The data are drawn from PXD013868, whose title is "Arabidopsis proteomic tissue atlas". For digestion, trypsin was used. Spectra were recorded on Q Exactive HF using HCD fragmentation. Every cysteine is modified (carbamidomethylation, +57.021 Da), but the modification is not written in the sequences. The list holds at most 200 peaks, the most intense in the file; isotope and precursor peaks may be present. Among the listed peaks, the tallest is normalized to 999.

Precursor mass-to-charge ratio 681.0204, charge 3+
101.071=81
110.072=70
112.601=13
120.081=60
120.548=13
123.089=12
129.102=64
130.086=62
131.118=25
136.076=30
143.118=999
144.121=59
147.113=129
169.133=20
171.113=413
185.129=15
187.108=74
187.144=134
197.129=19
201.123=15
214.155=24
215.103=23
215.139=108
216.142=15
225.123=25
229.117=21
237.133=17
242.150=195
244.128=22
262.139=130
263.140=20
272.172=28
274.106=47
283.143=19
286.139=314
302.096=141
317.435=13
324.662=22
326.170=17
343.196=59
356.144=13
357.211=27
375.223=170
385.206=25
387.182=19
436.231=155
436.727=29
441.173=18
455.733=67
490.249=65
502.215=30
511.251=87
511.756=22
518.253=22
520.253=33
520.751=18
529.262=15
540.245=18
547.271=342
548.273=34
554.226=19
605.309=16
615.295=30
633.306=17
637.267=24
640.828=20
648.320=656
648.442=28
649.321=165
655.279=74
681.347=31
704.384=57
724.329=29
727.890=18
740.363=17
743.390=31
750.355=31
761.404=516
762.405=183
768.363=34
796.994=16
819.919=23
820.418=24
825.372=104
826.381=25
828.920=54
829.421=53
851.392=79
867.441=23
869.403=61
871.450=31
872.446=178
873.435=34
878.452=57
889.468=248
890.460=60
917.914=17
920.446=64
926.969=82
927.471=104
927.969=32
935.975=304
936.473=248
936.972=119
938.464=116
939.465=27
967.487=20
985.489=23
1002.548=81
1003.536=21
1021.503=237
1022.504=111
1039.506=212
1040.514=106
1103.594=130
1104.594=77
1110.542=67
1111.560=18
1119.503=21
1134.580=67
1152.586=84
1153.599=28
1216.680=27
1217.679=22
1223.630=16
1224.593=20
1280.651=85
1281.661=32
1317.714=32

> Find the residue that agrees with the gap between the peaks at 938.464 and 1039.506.
Here the gap is 101.042, a match for threonine (T) with its residue mass of 101.048.

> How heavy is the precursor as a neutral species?
Subtract 1.00728 from the m/z and multiply the result by 3: 2040.039 Da.

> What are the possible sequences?
AVDVSDHTITLQLTGDLDK [99%]

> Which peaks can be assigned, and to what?
147.11 y1, 262.14 y2, 375.22 y3, 490.25 y4, 547.27 y5, 648.32 y6, 324.66 y6(2+), 761.40 y7, 889.47 y8, 1002.55 y9, 1103.59 y10, 1216.68 y11, 1317.71 y12, 727.89 y13(2+), 828.92 y15(2+), 878.45 y16(2+), 935.98 y17(2+), 985.49 y18(2+), 171.11 b2, 286.14 b3, 385.21 b4, 724.33 b7, 825.37 b8, 938.46 b9, 1039.51 b10, 520.25 b10(2+), 1152.59 b11, 1280.65 b12, 640.83 b12(2+), 890.46 b17(2+), 129.10 y1-18, 130.09 y1-17, 244.13 y2-18, 357.21 y3-18, 529.26 y5-18, 743.39 y7-18, 871.45 y8-18, 872.45 y8-17, 436.23 y8-18(2+), 819.92 y15-18(2+), 926.97 y17-18(2+), 927.47 y17-17(2+), 920.45 b9-18, 1021.50 b10-18, 511.25 b10-18(2+), 1134.58 b11-18, 143.12 a2, 187.11 internal-VS, 187.14 internal-TI-28, 197.13 internal-TI-18, 201.12 internal-DL-28, 214.16 internal-LQ-28, 215.10 internal-VD, 215.14 internal-TI, 229.12 internal-DL, 242.15 internal-LQ, 343.20 internal-TLQ, 441.17 internal-SDHT, 101.07 imm Q, 110.07 imm H, 144.12 a2 M+1, 216.14 internal-TI M+1, 263.14 y2 M+1, 511.76 b10-18(2+) M+1, 520.75 b10(2+) M+1, 548.27 y5 M+1, 649.32 y6 M+1, 762.41 y7 M+1, 820.42 y15-18(2+) M+1, 826.38 b8 M+1, 829.42 y15(2+) M+1, 927.97 y17-17(2+) M+1, 936.47 y17(2+) M+1, 936.97 y17(2+) M+2, 939.47 b9 M+1, 1022.50 b10-18 M+1, 1040.51 b10 M+1, 1104.59 y10 M+1, 1153.60 b11 M+1, 1217.68 y11 M+1, 1281.66 b12 M+1

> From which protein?
Acetolactate synthase small subunit 1, chloroplastic (AHASS1, Q93YZ7), residues 429 to 447 (not unique: other genes encoding it, 1).

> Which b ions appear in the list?
b2, b3, b4, b7, b8, b9, b10, b11, b12 and b17.

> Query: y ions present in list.
y1, y2, y3, y4, y5, y6, y7, y8, y9, y10, y11, y12, y13, y15, y16, y17 and y18.

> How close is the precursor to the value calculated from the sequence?
The theoretical m/z is 681.0198, which gives an error of +0.9 ppm.